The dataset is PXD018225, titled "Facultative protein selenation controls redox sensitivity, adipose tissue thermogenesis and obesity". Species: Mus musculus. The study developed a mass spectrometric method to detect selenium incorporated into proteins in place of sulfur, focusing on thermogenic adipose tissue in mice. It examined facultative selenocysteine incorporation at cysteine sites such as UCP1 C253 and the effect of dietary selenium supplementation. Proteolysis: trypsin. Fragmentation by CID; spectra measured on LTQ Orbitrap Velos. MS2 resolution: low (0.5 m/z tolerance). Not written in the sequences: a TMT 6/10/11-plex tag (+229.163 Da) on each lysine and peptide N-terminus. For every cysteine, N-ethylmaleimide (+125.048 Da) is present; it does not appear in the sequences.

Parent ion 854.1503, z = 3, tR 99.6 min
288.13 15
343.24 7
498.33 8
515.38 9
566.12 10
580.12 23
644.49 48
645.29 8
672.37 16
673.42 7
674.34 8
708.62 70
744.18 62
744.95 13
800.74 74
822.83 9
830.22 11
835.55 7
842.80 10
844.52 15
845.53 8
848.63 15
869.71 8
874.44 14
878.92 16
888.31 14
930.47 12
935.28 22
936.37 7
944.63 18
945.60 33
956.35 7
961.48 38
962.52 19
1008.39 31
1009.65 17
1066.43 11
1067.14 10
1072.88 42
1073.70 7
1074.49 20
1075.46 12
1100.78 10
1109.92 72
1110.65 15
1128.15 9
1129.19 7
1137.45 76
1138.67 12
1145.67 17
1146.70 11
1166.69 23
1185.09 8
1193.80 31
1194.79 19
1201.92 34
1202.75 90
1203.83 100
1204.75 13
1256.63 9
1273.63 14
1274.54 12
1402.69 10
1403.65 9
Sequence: ISLEKEEQALSSLQEELR - very high, 99%
PTMs: only the fixed ones
Formula: C105[13C]8H192N26[15N]2O38
Calculated monoisotopic mass: 2559.4161 Da
Share of listed intensity explained: 58%
Bonds covered: 15 of 17
Protein: Cell cycle progression protein 1 (Ccpg1, Q640L3)
Residues the ladder does not order: K5-E6, S12-L13
Annotated peaks:
288.13,y2
343.24,b1
515.38,a3 or b5 2+
580.12,b6 2+
644.49,b7 2+
672.37,b4
673.42,b4 isotope
674.34,y5
708.62,b8 2+
744.18,b9 2+
800.74,b10 2+
874.44,y7
961.48,y8
962.52,y8 isotope
1008.39,b14 2+
1009.65,y15 2+
1066.43,y16 2+
1072.88,b15 2+
1074.49,y9
1075.46,y9 isotope
1100.78,y17-H2O 2+
1109.92,y17 2+
1128.15,b16-H2O 2+
1137.45,b16 2+
1145.67,y10
1146.70,y10 isotope
1193.80,b17 2+
1256.63,y11-NH3
1273.63,y11
1274.54,y11 isotope
1402.69,y12
1403.65,y12 isotope